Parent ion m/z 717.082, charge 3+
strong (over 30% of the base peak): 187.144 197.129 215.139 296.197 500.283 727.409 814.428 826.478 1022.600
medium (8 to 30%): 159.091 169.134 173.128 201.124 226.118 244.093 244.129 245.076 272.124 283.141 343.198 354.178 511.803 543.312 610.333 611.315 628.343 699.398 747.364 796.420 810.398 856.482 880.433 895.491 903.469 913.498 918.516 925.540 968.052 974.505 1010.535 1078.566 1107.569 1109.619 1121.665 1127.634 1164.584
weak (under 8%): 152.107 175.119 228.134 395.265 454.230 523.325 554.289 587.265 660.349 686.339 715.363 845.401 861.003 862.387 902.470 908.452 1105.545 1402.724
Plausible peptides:
1. LTVN[Deamidated]GVSLDKVPVVVQPGQAK, 98%
Mods: deamidation on N4
Monoisotopic mass: 2148.2154 Da
Intensity explained: 64%
Neutral mass: 2148.224 Da
Order not fixed by the main ion series: L1-T2, G5-K10, P17-K21
Assigned peaks: 187.144 [a2] | 197.129 [b2-H2O] | 201.124 [y2-NH3] | 215.139 [b2] | 226.118 [QP internal] | 228.134 [VQ internal] | 244.129 [DK internal] | 272.124 [VN[Deamidated]G internal] | 283.141 [QPG internal] | 296.197 [b3-H2O] | 343.198 [DKV internal] | 354.178 [PGQA internal] | 395.265 [VPVV internal] | 500.283 [y5] | 511.803 [y10 2+] | 523.325 [PVVVQ internal] | 611.315 [y6-NH3] | 628.343 [y6] | 727.409 [y7] | 826.478 [y8] | 861.003 [y17 2+] | 918.516 [y18 2+] | 925.540 [y9] | 968.052 [y19 2+] | 1022.600 [y10] | 1109.619 [b11-H2O] | 1121.665 [y11] | 1127.634 [b11]

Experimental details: Sample origin: Maribacter sp. MAR_2009_72. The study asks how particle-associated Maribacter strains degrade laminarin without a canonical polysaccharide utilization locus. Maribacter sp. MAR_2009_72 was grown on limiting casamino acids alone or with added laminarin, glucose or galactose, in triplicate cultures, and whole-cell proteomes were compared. The sample: strain: MAR_2009_72 (DSM 29384); material: cells; medium: HaHa_100V with 0.3 g/L casamino acids; treatment: galactose; dose: 2 g/L; time: harvest at OD600 0.25. Digestion protease: trypsin. Instrument: Q Exactive HF (fragmentation by HCD).